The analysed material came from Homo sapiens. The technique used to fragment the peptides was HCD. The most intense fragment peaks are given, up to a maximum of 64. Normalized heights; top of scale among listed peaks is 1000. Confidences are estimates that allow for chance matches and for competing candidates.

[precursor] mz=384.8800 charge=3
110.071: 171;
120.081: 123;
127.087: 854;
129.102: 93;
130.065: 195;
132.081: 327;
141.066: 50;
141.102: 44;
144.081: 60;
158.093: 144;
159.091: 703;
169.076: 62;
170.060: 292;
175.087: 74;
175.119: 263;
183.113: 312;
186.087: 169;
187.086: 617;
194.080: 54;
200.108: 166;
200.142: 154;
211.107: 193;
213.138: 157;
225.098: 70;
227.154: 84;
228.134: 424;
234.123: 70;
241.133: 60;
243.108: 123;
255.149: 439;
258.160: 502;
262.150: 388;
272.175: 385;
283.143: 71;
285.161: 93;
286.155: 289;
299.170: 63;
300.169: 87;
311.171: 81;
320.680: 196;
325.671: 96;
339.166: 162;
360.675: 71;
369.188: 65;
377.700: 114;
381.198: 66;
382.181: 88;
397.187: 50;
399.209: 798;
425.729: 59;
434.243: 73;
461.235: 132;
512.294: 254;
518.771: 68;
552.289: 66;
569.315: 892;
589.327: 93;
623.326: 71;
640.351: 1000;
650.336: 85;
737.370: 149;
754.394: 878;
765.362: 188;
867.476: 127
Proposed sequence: VWLNAGIHSR (prob. 0.99)
Elemental formula: C52H81N17O13 | Precursor error: -1.6 ppm | From protein: Carboxypeptidase A4 (CPA4, Q9UI42) | Residues: 174-183 | Species: Homo sapiens | Residues the ladder does not order: V1-W2
Fragment ions:
* 175.119 = y1
* 262.150 = y2
* 399.209 = y3
* 200.108 = y3²⁺
* 512.294 = y4
* 569.315 = y5
* 285.161 = y5²⁺
* 640.351 = y6
* 320.680 = y6²⁺
* 754.394 = y7
* 377.700 = y7²⁺
* 867.476 = y8
* 434.243 = y8²⁺
* 286.155 = b2
* 158.093 = y1-NH3
* 381.198 = y3-H2O
* 382.181 = y3-NH3
* 552.289 = y5-NH3
* 737.370 = y7-NH3
* 369.188 = y7-NH3²⁺
* 425.729 = y8-NH3²⁺
* 518.771 = y9-NH3²⁺
* 623.326 = b6-H2O
* 258.160 = a2
* 186.087 = internal NA
* 225.098 = internal HS
* 228.134 = internal LN
* 243.108 = internal NAG
* 272.175 = internal WL-CO
* 299.170 = internal LNA
* 300.169 = internal WL
* 110.071 = imm H
* 159.091 = imm W